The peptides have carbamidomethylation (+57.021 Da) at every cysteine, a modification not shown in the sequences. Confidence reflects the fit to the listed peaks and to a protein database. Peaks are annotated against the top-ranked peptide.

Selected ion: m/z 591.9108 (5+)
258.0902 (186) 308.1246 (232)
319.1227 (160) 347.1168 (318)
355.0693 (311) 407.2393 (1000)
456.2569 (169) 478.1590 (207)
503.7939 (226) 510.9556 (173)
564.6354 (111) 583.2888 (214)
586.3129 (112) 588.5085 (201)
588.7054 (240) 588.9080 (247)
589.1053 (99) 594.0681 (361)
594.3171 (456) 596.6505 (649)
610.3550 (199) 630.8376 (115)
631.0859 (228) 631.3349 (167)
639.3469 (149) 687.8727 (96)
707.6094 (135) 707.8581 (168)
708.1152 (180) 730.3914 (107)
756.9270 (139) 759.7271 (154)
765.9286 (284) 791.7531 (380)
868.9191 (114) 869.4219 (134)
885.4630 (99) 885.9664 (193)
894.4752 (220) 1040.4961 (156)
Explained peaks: 456.2569 = y4; 503.7939 = y9^2+; 610.3550 = y11^2+ +GR; 407.2393 = y11^3+; 765.9286 = y14^2+ +PVD; 510.9556 = y14^3+; 894.4752 = y16^2+ +PC; 596.6505 = y16^3+; 639.3469 = y17^3+ +K; 730.3914 = y20^3+ +SSV; 791.7531 = y22^3+ +PS; 583.2888 = b5; 1040.4961 = b10; 868.9191 = b16^2+; 756.9270 = y14-H2O^2+; 885.4630 = y16-H2O^2+; 588.5085 = parent-NH3^5+; 258.0902 = internal-PC; 308.1246 = internal-SGY; 588.7054 = parent-NH3^5+ M+1; 588.9080 = parent-NH3^5+ M+2; 589.1053 = parent-NH3^5+ M+3; 869.4219 = b16^2+ M+1; 885.9664 = y16-H2O^2+ M+1
ID: KSGYFPSSSVKPCPVDGRPPISRPPSR
Confidence: 0.90
Modified residues: only the fixed ones
Elemental formula: C130H207N39O38S
Calculated monoisotopic mass: 2954.5185 Da
Intensity explained: 64%
Protein match: Guanine nucleotide exchange factor VAV2 (VAV2, P52735)
Species: Homo sapiens
Order not fixed by the main ion series: K1-F5, P6-S7, S8-V10, P12-C13, P14-D16, G17-R18, P19-R23, P24-R27

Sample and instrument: Organism: Homo sapiens. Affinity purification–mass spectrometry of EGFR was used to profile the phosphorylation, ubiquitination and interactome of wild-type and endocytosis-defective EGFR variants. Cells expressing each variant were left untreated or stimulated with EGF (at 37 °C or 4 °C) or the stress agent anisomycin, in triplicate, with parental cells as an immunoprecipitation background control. Conditions of this sample: material: cells; genotype: EGFR S1039A; treatment: EGF; extract: EGFR immunoprecipitate; method: AP-MS, Q Exactive. Cleavage enzyme: trypsin. Ions fragmented via HCD.